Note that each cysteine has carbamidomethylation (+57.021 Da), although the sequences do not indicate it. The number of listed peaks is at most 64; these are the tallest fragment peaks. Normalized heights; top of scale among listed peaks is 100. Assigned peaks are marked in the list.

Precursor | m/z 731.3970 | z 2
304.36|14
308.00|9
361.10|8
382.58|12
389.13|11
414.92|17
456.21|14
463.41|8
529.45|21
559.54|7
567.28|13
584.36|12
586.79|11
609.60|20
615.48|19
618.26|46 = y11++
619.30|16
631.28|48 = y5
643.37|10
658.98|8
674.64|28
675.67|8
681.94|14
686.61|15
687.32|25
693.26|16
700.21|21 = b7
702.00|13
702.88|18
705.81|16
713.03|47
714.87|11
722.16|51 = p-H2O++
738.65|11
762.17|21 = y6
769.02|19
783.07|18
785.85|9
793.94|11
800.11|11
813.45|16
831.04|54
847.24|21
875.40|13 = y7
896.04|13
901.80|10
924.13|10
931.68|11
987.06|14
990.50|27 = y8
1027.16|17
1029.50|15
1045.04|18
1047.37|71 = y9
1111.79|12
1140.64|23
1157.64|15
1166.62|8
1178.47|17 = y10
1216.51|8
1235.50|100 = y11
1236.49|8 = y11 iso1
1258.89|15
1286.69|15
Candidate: ILGMGDLMTLIER [almost certain]
PTMs: none
Formula: C63H112N16O19S2
Calculated monoisotopic mass: 1460.7731 Da
Mass error: +4.3 ppm
Protein: Signal recognition particle protein (ffh, A0A2T5IAF9)
Location: 295-307
Protein's organism: Trichococcus patagoniensis
Stretches of unproven order: T9-R13

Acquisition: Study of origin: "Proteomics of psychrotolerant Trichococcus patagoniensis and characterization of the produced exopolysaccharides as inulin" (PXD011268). Origin (species): Trichococcus patagoniensis. Recorded for this sample: strain: DSM 18806T; material: cells; treatment: growth at 30 °C; extract: French press lysate, in-gel tryptic digest; fraction: gel slice b. The digestion used trypsin. Fragment spectra were generated by CID and measured on LTQ Orbitrap. Fragment m/z values are accurate only to about 0.5.